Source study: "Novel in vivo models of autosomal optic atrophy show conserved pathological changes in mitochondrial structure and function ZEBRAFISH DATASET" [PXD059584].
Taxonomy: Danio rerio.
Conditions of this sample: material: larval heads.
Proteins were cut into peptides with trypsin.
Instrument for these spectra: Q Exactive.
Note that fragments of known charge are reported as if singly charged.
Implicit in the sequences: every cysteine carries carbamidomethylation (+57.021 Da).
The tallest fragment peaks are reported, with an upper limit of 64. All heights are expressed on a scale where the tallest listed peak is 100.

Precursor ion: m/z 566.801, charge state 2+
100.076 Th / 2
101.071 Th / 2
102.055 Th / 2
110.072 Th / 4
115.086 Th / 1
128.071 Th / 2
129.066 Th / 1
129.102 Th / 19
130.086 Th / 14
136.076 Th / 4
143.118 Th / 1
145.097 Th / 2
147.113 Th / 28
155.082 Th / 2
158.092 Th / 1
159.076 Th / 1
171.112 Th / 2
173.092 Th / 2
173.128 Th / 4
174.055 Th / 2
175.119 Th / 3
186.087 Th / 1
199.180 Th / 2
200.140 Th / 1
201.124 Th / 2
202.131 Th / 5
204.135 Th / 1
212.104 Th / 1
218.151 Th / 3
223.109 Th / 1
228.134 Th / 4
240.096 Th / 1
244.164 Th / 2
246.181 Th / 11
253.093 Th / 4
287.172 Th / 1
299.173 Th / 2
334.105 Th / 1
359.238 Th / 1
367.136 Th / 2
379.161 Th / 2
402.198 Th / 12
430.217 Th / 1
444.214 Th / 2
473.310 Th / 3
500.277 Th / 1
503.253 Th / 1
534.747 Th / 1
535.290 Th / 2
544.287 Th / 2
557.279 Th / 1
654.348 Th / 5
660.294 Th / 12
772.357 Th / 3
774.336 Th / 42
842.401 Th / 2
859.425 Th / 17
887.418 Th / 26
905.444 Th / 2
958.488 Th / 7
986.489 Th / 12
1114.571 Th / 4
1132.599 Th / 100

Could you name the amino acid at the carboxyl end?
Lysine, K.

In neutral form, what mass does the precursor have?
With 1.00728 as the proton mass, (m/z − 1.00728) × 2 = 1131.587 Da.

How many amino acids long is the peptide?
10 residues long.

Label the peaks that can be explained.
[(147.113, "y1+ +K"), (246.181, "y2+ +V"), (473.310, "y4+ +NI"), (173.092, "b2+ +AT"), (660.294, "b6+"), (774.336, "b7+ +N"), (887.418, "b8+ +I"), (444.214, "b8++"), (986.489, "b9+ +V"), (129.102, "y1-H2O+"), (130.086, "y1-NH3+"), (155.082, "b2-H2O+"), (379.161, "b7-NH3++"), (145.097, "a2+"), (859.425, "a8+"), (1132.599, "precursor+"), (102.055, "immonium E")]

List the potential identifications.
ATRSEDNIVK
Probability: 0.95